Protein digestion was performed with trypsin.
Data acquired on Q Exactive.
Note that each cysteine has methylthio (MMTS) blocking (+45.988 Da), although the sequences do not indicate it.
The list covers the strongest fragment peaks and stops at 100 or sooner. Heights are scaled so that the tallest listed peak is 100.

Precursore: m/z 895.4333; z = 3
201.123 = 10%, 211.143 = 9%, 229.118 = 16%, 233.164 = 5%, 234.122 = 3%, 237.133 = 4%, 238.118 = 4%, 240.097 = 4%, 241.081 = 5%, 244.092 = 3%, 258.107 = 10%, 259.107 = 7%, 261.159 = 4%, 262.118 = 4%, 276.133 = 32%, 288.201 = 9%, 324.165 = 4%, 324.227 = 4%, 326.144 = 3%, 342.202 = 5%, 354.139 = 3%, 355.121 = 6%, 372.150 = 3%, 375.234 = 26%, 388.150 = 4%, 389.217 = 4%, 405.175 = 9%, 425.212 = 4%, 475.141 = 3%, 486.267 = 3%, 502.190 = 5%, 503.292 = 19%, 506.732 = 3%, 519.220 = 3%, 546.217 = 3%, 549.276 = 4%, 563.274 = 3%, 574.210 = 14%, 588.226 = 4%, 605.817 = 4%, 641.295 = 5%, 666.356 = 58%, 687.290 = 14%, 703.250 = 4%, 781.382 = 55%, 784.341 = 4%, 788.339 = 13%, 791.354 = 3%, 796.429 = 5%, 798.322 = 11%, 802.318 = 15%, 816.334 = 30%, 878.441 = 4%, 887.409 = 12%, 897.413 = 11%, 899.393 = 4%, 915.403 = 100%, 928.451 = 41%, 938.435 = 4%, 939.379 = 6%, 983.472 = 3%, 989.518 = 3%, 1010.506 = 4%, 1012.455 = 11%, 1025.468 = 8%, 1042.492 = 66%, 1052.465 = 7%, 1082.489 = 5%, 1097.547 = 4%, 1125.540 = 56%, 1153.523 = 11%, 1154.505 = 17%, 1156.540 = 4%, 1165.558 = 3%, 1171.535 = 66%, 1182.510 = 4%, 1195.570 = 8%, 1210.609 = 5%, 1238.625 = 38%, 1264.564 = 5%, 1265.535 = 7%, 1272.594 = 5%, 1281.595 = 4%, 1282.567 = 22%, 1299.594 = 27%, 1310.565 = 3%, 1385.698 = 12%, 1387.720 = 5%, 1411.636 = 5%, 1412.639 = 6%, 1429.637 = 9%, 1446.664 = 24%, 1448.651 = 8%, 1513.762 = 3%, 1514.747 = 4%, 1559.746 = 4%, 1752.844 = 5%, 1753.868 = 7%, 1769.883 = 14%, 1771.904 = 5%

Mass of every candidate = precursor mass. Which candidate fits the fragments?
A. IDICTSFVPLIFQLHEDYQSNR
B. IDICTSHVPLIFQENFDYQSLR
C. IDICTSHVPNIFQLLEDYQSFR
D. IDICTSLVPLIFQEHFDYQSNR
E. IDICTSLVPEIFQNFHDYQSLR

Best fit: B

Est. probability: 99%
Assigned peaks: 201.12 (a2), 211.14 (internal PL), 229.12 (b2), 233.16 (internal IF-CO), 234.12 (internal NF-CO), 237.13 (internal HV), 240.10 (internal QE-H2O), 244.09 (internal EN), 258.11 (internal QE), 261.16 (internal IF), 262.12 (internal NF), 276.13 (internal FQ), 288.20 (y2), 324.17 (internal SHV), 324.23 (internal PLI), 326.14 (internal TSH), 342.20 (b3), 354.14 (internal QEN-H2O), 372.15 (internal QEN), 375.23 (y3), 389.22 (internal IFQ), 405.18 (internal FQE), 425.21 (internal TSHV), 475.14 (internal CTSH), 486.27 (y4-NH3), 503.29 (y4), 506.73 (b9^2), 519.22 (internal FQEN), 563.27 (b10^2), 641.30 (y10-H2O^2), 666.36 (y5), 781.38 (y6), 788.34 (a7), 798.32 (b7-H2O), 816.33 (b7), 887.41 (a8), 915.40 (b8), 928.45 (y7), 1012.46 (b9), 1025.47 (y8-NH3), 1042.49 (y8), 1082.49 (b18-H2O^2), 1097.55 (y18^2), 1125.54 (b10), 1153.52 (y9-H2O), 1154.51 (y9-NH3), 1171.54 (y9), 1238.63 (b11), 1282.57 (y10-NH3), 1299.59 (y10), 1385.70 (b12), 1429.64 (y11-NH3), 1446.66 (y11), 1513.76 (b13), 1559.75 (y12), 1752.84 (y14-NH3), 1769.88 (y14)